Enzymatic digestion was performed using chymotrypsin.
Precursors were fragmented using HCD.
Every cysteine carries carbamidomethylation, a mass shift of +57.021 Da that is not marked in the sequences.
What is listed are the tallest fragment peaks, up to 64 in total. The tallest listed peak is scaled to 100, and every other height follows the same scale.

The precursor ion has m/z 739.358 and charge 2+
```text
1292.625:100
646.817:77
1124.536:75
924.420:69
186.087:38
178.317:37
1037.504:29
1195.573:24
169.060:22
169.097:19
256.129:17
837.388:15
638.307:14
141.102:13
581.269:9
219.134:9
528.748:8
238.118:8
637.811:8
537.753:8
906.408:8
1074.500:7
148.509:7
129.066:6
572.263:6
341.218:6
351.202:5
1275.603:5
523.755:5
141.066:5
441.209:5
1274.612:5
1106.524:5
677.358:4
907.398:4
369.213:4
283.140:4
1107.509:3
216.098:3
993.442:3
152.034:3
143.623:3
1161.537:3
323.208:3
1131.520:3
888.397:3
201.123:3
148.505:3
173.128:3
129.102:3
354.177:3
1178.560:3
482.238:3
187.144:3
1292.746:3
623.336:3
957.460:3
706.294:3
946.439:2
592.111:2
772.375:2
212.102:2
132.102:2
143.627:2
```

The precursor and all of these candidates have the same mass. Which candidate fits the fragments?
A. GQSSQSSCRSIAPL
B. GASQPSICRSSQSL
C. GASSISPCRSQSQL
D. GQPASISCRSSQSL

GQPASISCRSSQSL, choice D. The b and y ions that match come to 4 for A, 10 for B, 4 for C and 16 for D.

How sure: 99%
Ion assignments: 1292.625 [y12], 646.817 [y12²⁺], 1124.536 [y10], 924.420 [y8], 186.087 [b2], 1037.504 [y9], 1195.573 [y11], 169.060 [b2-NH3], 169.097 [PA internal], 256.129 [PAS internal], 837.388 [y7], 638.307 [y12-NH3²⁺], 141.102 [PA-CO internal], 219.134 [y2], 238.118 [PAS-H2O internal], 637.811 [y12-H2O²⁺], 906.408 [y8-H2O], 1275.603 [y12-NH3], 441.209 [b5], 1274.612 [y12-H2O], 1106.524 [y10-H2O], 677.358 [y6], 907.398 [y8-NH3], 369.213 [PASI internal], 283.140 [b3], 1107.509 [y10-NH3], 216.098 [SQ internal], 1131.520 [b11], 201.123 [y2-H2O], 354.177 [b4], 957.460 [b9], 132.102 [y1]